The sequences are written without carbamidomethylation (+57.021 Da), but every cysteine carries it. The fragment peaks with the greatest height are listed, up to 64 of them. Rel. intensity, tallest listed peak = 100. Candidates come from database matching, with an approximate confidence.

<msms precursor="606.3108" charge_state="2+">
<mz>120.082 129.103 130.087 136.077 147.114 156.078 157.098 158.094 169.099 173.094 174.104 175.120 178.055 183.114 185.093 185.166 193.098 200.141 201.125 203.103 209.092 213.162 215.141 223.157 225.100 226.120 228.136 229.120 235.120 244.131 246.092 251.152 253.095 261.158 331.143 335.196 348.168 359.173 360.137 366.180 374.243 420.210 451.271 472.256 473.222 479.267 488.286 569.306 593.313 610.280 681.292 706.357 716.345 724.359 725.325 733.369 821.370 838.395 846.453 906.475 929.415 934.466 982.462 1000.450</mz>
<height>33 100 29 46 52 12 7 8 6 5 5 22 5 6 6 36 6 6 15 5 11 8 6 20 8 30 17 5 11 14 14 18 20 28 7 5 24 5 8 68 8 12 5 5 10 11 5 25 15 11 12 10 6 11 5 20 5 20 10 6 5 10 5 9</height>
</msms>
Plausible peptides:
#1 LDHINMNLNK [99%]
Formula: C51H86N16O16S | Calculated mass: 1210.6128 Da | Precursor error: -4.8 ppm | Share of listed intensity explained: 48% | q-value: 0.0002 | Species: Homo sapiens | Neutral mass: 1210.607 Da | Order not shown by the fragments: L1-D2
Fragment assignments: 129.103 is y1-H2O+, 130.087 is y1-NH3+, 147.114 is y1+, 201.125 is a2+, 229.120 is b2+, 244.131 is y2-NH3+, 261.158 is y2+, 348.168 is b3-H2O+, 360.137 is internal NMN, 366.180 is b3+, 374.243 is y3+, 451.271 is a4+, 473.222 is internal INMN, 479.267 is b4+, 488.286 is y4+, 593.313 is b5+, 716.345 is y6-NH3+, 724.359 is b6+, 733.369 is y6+, 821.370 is b7-NH3+, 838.395 is b7+, 846.453 is y7+

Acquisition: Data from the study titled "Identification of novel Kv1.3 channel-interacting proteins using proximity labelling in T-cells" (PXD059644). The material is from Homo sapiens. Peptides were produced with trypsin as the protease. Recorded on Q Exactive. The peak lists were processed by MaxQuant, which moves fragments of known charge to their 1+ m/z.